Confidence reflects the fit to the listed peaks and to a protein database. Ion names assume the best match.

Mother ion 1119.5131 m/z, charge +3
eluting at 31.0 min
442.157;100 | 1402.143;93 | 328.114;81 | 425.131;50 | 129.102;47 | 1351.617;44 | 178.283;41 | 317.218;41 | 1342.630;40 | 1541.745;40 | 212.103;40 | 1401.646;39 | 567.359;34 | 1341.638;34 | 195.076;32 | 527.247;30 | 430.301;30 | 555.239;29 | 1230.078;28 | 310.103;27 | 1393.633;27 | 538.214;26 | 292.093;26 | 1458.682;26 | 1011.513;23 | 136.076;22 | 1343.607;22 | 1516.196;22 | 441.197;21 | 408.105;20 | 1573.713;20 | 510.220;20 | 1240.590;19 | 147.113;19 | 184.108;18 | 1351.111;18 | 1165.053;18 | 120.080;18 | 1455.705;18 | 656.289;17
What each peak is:
  147.11 y1 +K
  317.22 y3 +AV
  430.30 y4 +L
  567.36 y5 +H
  1011.51 y8 +WEE
  1240.59 y10 +ND
  1341.64 y11 +T
  1541.75 y13 +SL
  1165.05 y19 2+
  1351.11 y22 2+ +NEE
  1401.65 y23 2+ +T
  212.10 b2 +NP
  442.16 b4 +DD
  555.24 b5 +I
  656.29 b6 +T
  129.10 y1-H2O
  195.08 b2-NH3
  310.10 b3-NH3
  425.13 b4-NH3
  538.21 b5-NH3
  184.11 a2
  527.25 a5
  328.11 internal PDD
  441.20 internal PDDI
  120.08 imm F
  136.08 imm Y
  1342.63 y11 isotope
  1351.62 y22 2+ isotope
  1402.14 y23 2+ isotope
Proposed peptide: NPDDITNEEYGEFYKSLTNDWEEHLAVK, probability 90%
Mods: none
Monoisotopic mass: 3355.5157 Da
Mass error: +0.5 ppm
Share of listed intensity explained: 80%
Protein match: Heat shock protein HSP 90-alpha (Hsp90aa1, P07901)
Location: 301-328
Species: Mus musculus
Neutral mass: 3355.517 Da
Residues whose order the peaks leave open: N1-P2, N7-E9, Y10-K15, S16-L17, N19-D20, W21-E23, A26-V27

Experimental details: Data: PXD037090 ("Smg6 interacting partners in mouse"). Sample source (organism): Mus musculus. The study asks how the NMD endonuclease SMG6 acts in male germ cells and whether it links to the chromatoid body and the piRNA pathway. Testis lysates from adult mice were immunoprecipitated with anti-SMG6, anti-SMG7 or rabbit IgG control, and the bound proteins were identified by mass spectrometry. Sample conditions: material: chromatoid body from testis; genotype: Smg6 germ-cell conditional knockout (Ngn3-Cre); extract: DDX4 immunoprecipitation (chromatoid body isolation). The digesting enzyme was trypsin. Acquired on LTQ Orbitrap Elite with HCD.